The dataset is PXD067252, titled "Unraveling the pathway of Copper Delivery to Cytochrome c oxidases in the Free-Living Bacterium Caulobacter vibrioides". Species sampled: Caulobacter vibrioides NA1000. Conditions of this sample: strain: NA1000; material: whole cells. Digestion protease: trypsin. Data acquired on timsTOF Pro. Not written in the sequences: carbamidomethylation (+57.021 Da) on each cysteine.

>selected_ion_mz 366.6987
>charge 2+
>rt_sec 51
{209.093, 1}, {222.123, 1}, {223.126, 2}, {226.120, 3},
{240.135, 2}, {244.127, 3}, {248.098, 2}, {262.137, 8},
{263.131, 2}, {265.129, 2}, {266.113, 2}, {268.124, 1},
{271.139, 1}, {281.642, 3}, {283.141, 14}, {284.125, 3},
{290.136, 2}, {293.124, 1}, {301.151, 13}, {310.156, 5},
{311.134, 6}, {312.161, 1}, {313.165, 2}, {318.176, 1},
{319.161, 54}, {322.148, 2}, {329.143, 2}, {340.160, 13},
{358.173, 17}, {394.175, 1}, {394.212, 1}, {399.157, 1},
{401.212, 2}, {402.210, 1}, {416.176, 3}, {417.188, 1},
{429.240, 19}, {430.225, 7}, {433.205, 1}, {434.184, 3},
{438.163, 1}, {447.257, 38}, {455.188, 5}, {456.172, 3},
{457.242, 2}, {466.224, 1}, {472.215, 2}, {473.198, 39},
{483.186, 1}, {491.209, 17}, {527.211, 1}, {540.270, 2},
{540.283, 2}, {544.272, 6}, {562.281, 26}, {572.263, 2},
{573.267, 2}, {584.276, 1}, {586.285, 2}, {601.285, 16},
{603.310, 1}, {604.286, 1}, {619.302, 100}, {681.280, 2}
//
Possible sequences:
#1 LGDKGDK (prob. 99%)
Calculated monoisotopic mass: 731.3814 Da; Error: +2.0 ppm; Intensity explained: 66%; Cleavages seen: 6 of 6; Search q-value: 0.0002; Order not shown by the fragments: none
Peak labels: 244.13 y2-H2O, 262.14 y2, 281.64 y5 2+, 301.15 y3-H2O, 310.16 y6 2+, 319.16 y3, 358.17 int. GDKG, 416.18 int. DKGD, 429.24 y4-H2O, 430.23 y4-NH3, 447.26 y4, 544.27 y5-H2O, 562.28 y5, 586.29 b6, 601.29 y6-H2O, 619.30 y6